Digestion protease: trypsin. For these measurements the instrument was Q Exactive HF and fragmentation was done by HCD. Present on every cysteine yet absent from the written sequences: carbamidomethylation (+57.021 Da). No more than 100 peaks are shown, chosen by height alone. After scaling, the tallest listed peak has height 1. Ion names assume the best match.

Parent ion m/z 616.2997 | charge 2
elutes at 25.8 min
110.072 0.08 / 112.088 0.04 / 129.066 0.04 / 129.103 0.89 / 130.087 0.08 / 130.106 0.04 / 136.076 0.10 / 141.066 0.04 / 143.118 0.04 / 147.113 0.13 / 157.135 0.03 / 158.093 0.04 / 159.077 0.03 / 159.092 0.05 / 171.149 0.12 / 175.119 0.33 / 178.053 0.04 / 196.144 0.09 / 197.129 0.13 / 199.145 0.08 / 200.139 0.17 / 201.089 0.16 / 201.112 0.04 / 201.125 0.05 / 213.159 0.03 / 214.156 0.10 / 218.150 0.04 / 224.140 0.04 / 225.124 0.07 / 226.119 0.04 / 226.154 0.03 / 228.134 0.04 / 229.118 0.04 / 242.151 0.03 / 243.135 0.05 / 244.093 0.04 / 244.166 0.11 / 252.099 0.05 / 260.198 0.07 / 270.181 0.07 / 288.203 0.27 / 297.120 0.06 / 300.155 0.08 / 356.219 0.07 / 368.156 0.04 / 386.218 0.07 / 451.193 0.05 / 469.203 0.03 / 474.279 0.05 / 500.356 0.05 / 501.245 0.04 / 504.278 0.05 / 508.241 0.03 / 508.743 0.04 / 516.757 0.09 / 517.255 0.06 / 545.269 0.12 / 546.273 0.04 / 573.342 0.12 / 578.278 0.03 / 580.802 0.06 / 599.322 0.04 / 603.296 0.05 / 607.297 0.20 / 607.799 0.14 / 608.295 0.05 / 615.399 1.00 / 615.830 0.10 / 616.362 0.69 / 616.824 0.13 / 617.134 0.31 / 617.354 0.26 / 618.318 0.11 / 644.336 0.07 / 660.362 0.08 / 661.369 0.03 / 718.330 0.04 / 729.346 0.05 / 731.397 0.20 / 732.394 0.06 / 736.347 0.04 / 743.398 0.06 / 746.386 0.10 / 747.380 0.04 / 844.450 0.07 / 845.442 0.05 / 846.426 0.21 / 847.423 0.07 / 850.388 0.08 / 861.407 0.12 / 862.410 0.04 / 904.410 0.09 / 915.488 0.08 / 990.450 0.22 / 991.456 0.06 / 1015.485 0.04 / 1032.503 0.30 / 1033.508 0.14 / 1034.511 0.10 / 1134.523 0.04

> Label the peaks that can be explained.
175.12: y1 +R
288.20: y2 +L
504.28: y4 +SE
618.32: y5 +N
746.39: y6 +Q
861.41: y7 +D
990.45: y8 +E
242.15: b2 +QL
158.09: y1-NH3
224.14: b2-H2O
225.12: b2-NH3
214.16: a2
607.30: parent-H2O++
112.09: imm. R-NH3
607.80: parent-H2O++ M+1
608.30: parent-H2O++ M+2
862.41: y7 M+1
991.46: y8 M+1

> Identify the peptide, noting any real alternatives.
QLEDQNSELR
Probability: 0.99
Lower-ranked matches: nothing close

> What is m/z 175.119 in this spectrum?
At m/z 175.119: y1, corresponding to the last residue (R), charge 1+.